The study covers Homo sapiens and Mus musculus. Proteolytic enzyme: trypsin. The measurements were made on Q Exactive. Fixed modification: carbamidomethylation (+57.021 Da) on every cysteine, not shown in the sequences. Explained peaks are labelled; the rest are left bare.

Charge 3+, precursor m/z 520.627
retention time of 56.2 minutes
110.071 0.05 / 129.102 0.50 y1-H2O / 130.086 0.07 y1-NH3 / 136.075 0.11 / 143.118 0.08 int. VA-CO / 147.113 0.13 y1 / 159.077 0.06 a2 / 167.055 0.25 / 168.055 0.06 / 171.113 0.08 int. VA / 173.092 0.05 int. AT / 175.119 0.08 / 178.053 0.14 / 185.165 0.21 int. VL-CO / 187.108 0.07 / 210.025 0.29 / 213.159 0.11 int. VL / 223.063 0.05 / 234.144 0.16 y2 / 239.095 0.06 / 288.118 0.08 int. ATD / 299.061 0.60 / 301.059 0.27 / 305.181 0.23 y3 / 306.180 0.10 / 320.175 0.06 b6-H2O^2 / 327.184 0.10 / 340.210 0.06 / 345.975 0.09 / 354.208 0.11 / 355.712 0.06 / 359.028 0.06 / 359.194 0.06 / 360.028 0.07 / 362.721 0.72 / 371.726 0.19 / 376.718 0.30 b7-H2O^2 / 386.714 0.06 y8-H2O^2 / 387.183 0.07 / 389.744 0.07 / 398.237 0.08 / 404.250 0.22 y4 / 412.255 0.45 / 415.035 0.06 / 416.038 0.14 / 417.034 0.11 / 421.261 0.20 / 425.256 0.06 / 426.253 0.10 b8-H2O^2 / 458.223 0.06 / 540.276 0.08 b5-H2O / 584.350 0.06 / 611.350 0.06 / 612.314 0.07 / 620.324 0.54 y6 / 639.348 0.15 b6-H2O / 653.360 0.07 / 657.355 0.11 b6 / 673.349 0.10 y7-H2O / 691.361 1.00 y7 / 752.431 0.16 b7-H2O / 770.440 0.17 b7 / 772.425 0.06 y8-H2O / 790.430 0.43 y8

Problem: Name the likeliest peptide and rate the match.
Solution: EGKKDVLVATDVASK
Confidence in the match: 99%

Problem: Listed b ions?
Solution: b6 and b7.

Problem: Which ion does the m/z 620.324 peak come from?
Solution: The signal at m/z 620.324 corresponds to y6, namely the last 6 residues (TDVASK), charge 1+.